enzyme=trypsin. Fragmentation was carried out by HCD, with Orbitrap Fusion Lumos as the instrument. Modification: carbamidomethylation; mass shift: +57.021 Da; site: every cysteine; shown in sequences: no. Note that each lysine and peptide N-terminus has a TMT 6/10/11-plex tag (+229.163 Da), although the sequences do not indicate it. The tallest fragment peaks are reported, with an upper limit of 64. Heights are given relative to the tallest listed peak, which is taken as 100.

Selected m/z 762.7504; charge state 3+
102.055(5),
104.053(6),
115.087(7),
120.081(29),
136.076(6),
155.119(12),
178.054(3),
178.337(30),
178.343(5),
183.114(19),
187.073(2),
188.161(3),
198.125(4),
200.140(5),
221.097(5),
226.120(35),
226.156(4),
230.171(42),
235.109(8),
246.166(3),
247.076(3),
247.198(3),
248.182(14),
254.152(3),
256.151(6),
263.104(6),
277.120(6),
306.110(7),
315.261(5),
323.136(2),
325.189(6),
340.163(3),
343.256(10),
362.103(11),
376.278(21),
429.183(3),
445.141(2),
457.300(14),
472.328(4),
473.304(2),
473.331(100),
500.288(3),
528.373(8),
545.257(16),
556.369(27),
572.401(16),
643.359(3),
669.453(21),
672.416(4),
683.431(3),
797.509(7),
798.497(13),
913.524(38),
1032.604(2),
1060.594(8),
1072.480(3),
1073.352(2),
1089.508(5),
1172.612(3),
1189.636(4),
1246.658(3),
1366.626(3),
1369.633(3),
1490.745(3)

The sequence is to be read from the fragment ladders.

Neutral mass 2285.229 Da (precursor m/z 762.7504, 3+).

Take water plus a proton (19.018) as the start and read the y series from the C-terminus:
y1 376.278: +357.260 = K(+229.16)
y2 473.331: +97.053 = P
y3 572.401: +99.070 = V
y5 797.509: +225.108 = a gap, perhaps P + Q
Gap between the last y ion and the whole peptide (MH+): 1488.73 = residues left unassigned

The b series is read from the N-terminus and starts from a proton (1.007):
b1 343.256: +342.249 = L/I with the terminal +229.16
b2 457.300: +114.044 = N
b3 556.369: +99.069 = V
b4 669.453: +113.084 = L/I
b5 798.497: +129.044 = E
b6 913.524: +115.027 = D
b7 1060.594: +147.070 = F
b8 1189.636: +129.042 = E
b9 1246.658: +57.022 = G

Across the two ladders, b 1246.658 to the complement of y 797.509: 243.08 = a gap, perhaps D + Q, or E + N

That gives LNVLEDFEG[243.08][225.108]VPK; these steps do not settle the rest. Each L may be isoleucine.

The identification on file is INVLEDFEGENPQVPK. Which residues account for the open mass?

243.08 Da is EN, whose residues add up to 243.086.
225.108 Da is PQ, whose residues add up to 225.111.
The whole peptide comes to 2285.231 Da, against 2285.229 measured.

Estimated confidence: 99%
Assigned peaks:
| m/z | ion |
|---|---|
| 102.055 | immonium E |
| 120.081 | immonium F |
| 187.073 | EG internal |
| 198.125 | PQ-CO internal |
| 226.120 | PQ internal |
| 230.171 | intact tag |
| 235.109 | DF-CO internal |
| 263.104 | DF internal |
| 277.120 | FE internal |
| 315.261 | a1 |
| 325.189 | PQV internal |
| 340.163 | NPQ internal |
| 343.256 | b1 |
| 376.278 | y1 |
| 457.300 | b2 |
| 473.331 | y2 |
| 528.373 | a3 |
| 556.369 | b3 |
| 572.401 | y3 |
| 669.453 | b4 |
| 683.431 | y4-NH3 |
| 797.509 | y5 |
| 798.497 | b5 |
| 913.524 | b6 |
| 1032.604 | a7 |
| 1060.594 | b7 |
| 1172.612 | b8-NH3 |
| 1189.636 | b8 |
| 1246.658 | b9 |